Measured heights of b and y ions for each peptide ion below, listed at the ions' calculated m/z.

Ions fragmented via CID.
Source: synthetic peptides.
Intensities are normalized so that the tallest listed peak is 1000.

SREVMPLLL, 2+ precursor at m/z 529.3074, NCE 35
245.186 40 "y_2+", 407.218 30 "b_7++", 455.323 180 "y_4+", 463.760 1000 "b_8++", 472.251 30 "b_4+",
586.363 20 "y_5+", 603.292 150 "b_5+", 813.429 110 "b_7+", 814.474 40 "y_7+", 926.513 50 "b_8+"

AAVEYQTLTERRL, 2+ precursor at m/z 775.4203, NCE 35
288.203 214 "y_2+", 444.304 428 "y_3+", 444.767 143 "y_7++", 534.256 500 "b_5+", 573.347 71 "y_4+",
590.328 1000 "y_9++", 654.849 143 "y_10++", 662.314 1000 "b_6+", 704.383 143 "y_11++", 709.873 571 "b_12++",
739.902 643 "y_12++", 763.362 71 "b_7+", 1262.638 143 "b_11+"

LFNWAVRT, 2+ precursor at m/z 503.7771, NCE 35
261.160 280 "b_2+", 276.167 310 "y_2+", 373.701 100 "y_6++", 375.235 330 "y_3+", 444.248 690 "b_7++",
446.272 460 "y_4+", 447.235 1000 "y_7++", 561.282 140 "b_4+", 632.352 340 "y_5+", 731.388 150 "b_6+",
746.394 780 "y_6+", 887.489 130 "b_7+", 893.463 40 "y_7+"

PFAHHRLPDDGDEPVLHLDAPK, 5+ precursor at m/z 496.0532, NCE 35
147.113 10 "y_1+", 197.433 50 "b_5+++", 227.116 40 "b_4++", 244.166 50 "y_2+", 245.128 50 "b_2+",
295.645 20 "b_5++", 315.203 170 "y_3+", 316.166 50 "b_3+", 330.531 310 "y_9+++", 340.690 120 "y_6++",
357.854 190 "b_9+++", 373.696 50 "b_6++", 396.197 330 "b_10+++", 397.232 220 "y_7++", 411.887 10 "y_11+++",
415.204 230 "b_11+++", 430.230 130 "y_4+", 430.894 30 "y_12+++", 446.766 230 "y_8++", 453.224 720 "b_4+",
469.237 30 "y_13+++", 478.764 110 "b_8++", 507.579 30 "y_14+++", 528.911 90 "b_14+++", 536.278 50 "b_9++",
539.930 20 "y_15+++", 543.314 130 "y_5+", 559.814 170 "y_10++", 561.934 50 "b_15+++", 577.625 30 "y_16+++",
590.283 40 "b_5+", 593.791 210 "b_10++", 599.629 60 "b_16+++", 617.327 140 "y_11++", 622.302 180 "b_11++",
629.658 90 "y_17+++", 645.315 20 "b_17+++", 645.838 110 "y_12++", 675.345 180 "y_18+++", 680.373 1000 "y_6+",
683.010 30 "b_18+++", 703.352 100 "y_13++", 721.352 90 "b_19+++", 744.337 410 "b_13++", 745.031 190 "b_20+++",
746.385 100 "b_6+", 793.457 230 "y_7+", 842.397 30 "b_15++", 859.469 20 "b_7+", 892.525 20 "y_8+"

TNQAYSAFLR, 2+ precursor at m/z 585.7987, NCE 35
175.119 50 "y_1+", 216.098 160 "b_2+", 288.203 130 "y_2+", 297.174 10 "y_5++", 344.156 160 "b_3+",
378.706 20 "y_6++", 415.194 380 "b_4+", 435.271 290 "y_3+", 478.253 240 "y_8++", 506.309 190 "y_4+",
535.275 70 "y_9++", 578.257 180 "b_5+", 593.341 570 "y_5+", 665.289 40 "b_6+", 736.326 60 "b_7+",
756.404 1000 "y_6+", 827.441 670 "y_7+", 883.394 40 "b_8+", 955.500 530 "y_8+", 996.479 70 "b_9+"

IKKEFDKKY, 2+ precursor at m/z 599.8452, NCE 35
242.186 80 "b_2+", 310.176 110 "y_2+", 370.281 20 "b_3+", 438.271 300 "y_3+", 445.261 30 "b_7++",
479.256 80 "y_7++", 499.324 60 "b_4+", 509.308 1000 "b_8++", 543.303 190 "y_8++", 553.298 40 "y_4+",
646.392 30 "b_5+", 700.366 70 "y_5+", 761.419 450 "b_6+", 829.409 130 "y_6+", 889.514 250 "b_7+",
957.504 370 "y_7+", 1017.609 20 "b_8+"

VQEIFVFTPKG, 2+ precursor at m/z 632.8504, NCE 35
204.134 30 "y_2+", 228.134 200 "b_2+", 301.187 170 "y_3+", 357.177 200 "b_3+", 402.235 460 "y_4+",
454.766 60 "y_8++", 470.261 190 "b_4+", 519.287 60 "y_9++", 549.303 280 "y_5+", 583.316 120 "y_10++",
595.334 50 "b_10++", 617.329 140 "b_5+", 648.372 190 "y_6+", 716.398 180 "b_6+", 795.440 540 "y_7+",
863.466 350 "b_7+", 908.524 300 "y_8+", 964.514 240 "b_8+", 1037.567 1000 "y_9+", 1165.625 10 "y_10+"

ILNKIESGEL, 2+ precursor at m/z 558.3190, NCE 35
227.175 210 "b_2+", 261.145 20 "y_2+", 318.166 40 "y_3+", 341.218 60 "b_3+", 356.224 30 "b_6++",
388.213 40 "y_7++", 405.198 220 "y_4+", 428.250 30 "b_8++", 445.235 30 "y_8++", 469.313 180 "b_4+",
492.772 610 "b_9++", 501.777 80 "y_9++", 534.241 120 "y_5+", 582.397 150 "b_5+", 647.325 110 "y_6+",
711.440 460 "b_6+", 775.420 110 "y_7+", 798.472 120 "b_7+", 855.493 100 "b_8+", 889.463 1000 "y_8+",
984.536 320 "b_9+", 1002.547 80 "y_9+"

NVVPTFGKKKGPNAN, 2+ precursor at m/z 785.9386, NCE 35
313.187 123 "b_3+", 410.240 25 "b_4+", 457.264 25 "y_9++", 472.215 49 "y_5+", 511.287 12 "b_5+",
530.799 86 "y_10++", 550.335 12 "b_10++", 578.846 37 "b_11++", 581.322 12 "y_11++", 600.310 74 "y_6+",
627.372 25 "b_12++", 629.849 1000 "y_12++", 658.356 25 "b_6+", 679.383 358 "y_13++", 684.393 62 "b_13++",
715.377 86 "b_7+", 719.912 420 "b_14++", 728.405 173 "y_7+", 843.472 12 "b_8+", 856.500 25 "y_8+",
913.521 210 "y_9+", 971.567 37 "b_9+", 1060.590 161 "y_10+", 1099.662 99 "b_10+", 1156.684 25 "b_11+",
1161.637 25 "y_11+", 1258.690 469 "y_12+", 1357.759 25 "y_13+"